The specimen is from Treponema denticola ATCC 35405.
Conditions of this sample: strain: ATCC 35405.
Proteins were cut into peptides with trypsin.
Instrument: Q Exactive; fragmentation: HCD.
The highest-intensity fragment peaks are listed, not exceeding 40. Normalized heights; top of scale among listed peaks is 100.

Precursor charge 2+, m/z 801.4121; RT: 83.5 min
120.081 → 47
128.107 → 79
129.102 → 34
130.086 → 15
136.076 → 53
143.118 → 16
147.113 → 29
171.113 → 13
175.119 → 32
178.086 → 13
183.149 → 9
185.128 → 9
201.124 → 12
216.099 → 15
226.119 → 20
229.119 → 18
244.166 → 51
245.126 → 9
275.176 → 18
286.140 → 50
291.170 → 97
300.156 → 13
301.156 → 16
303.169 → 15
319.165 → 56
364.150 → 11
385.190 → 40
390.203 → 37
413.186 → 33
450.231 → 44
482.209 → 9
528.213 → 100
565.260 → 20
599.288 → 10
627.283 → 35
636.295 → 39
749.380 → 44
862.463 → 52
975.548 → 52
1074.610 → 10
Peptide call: [Gln->pyro-Glu]-QMGLDVLLLADSTSR (very strong, 99%)
PTMs: cyclisation to pyroglutamate on the N-terminus; Chemical formula: C68H116N18O24S; Precursor mass error: -2.1 ppm; Backbone bonds with an ion: 9 of 14; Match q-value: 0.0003; Protein match: V-type ATP synthase alpha chain (atpA, Q73M28); Precursor neutral mass: 1600.810 Da
Peak identities: 175.119 -> y1, 245.126 -> y2-NH3, 286.140 -> GLD internal, 300.156 -> LAD internal, 385.190 -> a4, 413.186 -> b4, 450.231 -> y4, 528.213 -> b5, 565.260 -> y5, 599.288 -> a6, 627.283 -> b6, 636.295 -> y6, 749.380 -> y7, 862.463 -> y8, 975.548 -> y9, 1074.610 -> y10